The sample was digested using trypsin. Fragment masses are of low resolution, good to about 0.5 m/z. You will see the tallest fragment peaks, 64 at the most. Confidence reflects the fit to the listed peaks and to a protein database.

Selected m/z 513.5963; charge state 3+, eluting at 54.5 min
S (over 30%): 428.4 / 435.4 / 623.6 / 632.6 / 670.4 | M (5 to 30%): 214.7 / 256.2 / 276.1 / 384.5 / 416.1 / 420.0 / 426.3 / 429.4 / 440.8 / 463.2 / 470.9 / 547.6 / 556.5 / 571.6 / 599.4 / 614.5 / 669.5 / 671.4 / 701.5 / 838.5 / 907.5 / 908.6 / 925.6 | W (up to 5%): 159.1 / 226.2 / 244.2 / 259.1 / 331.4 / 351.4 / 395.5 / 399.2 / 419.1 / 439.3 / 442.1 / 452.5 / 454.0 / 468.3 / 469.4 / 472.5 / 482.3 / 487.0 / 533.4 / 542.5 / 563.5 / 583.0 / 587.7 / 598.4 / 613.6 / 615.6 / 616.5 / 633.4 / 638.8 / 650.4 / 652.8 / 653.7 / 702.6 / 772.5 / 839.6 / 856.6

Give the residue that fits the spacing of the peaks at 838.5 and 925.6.
The spacing of 87.1 matches serine (S), whose residue mass is 87.0.

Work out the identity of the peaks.
imm(W) (159.1), b2 (276.1), y3 (331.4), b7++ (384.5), b8++ (420.0), y8-H2O++ (426.3), y4 (428.4), y4 iso1 (429.4), y8++ (435.4), b9++ (463.2), y9++ (470.9), b10-H2O++ (547.6), b10++ (556.5), b5 (599.4), y5 (614.5), y5 iso1 (615.6), y12-H2O++ (623.6), y12++ (632.6), b6 (670.4), b6 iso1 (671.4), y6 (701.5), y6 iso1 (702.6), y7 (772.5), b8 (838.5), b8 iso1 (839.6), b9-H2O (907.5), b9 (925.6)

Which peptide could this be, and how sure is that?
1) FQPPEAPASWPGVR 99%

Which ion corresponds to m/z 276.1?
That's b2 at m/z 276.1, in other words the first 2 residues (FQ), charge 1+.